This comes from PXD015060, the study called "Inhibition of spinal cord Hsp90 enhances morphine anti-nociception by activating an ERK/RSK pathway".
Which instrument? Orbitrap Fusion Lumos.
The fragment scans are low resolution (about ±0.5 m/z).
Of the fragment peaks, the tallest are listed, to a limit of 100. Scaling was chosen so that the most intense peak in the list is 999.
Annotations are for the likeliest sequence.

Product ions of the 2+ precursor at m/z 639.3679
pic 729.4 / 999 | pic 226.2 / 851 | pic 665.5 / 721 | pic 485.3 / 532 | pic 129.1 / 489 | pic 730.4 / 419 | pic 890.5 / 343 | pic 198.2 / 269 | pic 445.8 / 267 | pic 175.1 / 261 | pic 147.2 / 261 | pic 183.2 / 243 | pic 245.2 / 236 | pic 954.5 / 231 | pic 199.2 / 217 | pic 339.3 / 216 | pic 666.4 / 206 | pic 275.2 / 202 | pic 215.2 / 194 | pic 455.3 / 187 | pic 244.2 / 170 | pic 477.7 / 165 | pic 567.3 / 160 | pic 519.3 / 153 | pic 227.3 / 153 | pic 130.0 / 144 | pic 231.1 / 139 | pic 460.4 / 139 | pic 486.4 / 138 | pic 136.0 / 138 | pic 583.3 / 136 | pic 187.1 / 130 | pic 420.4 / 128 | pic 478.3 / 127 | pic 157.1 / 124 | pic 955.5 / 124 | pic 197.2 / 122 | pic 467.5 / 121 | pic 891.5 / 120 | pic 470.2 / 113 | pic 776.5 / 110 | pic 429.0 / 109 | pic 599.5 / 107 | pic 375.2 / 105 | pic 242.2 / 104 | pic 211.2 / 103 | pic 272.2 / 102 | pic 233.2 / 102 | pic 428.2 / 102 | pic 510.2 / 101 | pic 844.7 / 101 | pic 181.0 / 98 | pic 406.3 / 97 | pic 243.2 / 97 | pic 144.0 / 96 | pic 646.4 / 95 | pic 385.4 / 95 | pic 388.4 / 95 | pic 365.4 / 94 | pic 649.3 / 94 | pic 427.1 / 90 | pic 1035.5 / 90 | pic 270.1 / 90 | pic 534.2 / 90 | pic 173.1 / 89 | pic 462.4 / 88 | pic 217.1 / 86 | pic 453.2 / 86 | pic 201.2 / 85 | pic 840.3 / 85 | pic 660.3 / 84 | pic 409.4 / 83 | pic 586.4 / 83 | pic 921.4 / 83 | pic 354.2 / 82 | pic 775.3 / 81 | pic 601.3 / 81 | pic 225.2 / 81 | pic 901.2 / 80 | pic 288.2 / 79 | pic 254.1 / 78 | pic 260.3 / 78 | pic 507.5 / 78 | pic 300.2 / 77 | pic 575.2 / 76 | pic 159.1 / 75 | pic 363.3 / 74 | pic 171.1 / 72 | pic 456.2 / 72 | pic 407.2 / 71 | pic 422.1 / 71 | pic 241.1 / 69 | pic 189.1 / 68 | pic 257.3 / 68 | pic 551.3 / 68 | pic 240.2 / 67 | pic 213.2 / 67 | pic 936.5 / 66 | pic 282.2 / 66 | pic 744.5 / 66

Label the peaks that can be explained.
129.1 is y1-H2O+, 147.2 is y1+, 183.2 is a2+, 211.2 is b2+, 257.3 is y2-H2O+, 275.2 is y2+, 365.4 is y6++, 388.4 is y3+, 485.3 is y4+, 486.4 is y4+ iso1, 646.4 is b6+, 729.4 is y6+, 730.4 is y6+ iso1, 775.3 is b7-H2O+, 890.5 is b8+, 891.5 is b8+ iso1, 936.5 is y8-H2O+, 954.5 is y8+, 955.5 is y8+ iso1

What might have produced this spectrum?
{"(-nh3)-QVLPQPM(ox)PIKK": "99%"}

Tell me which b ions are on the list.
b2, b6 and b8.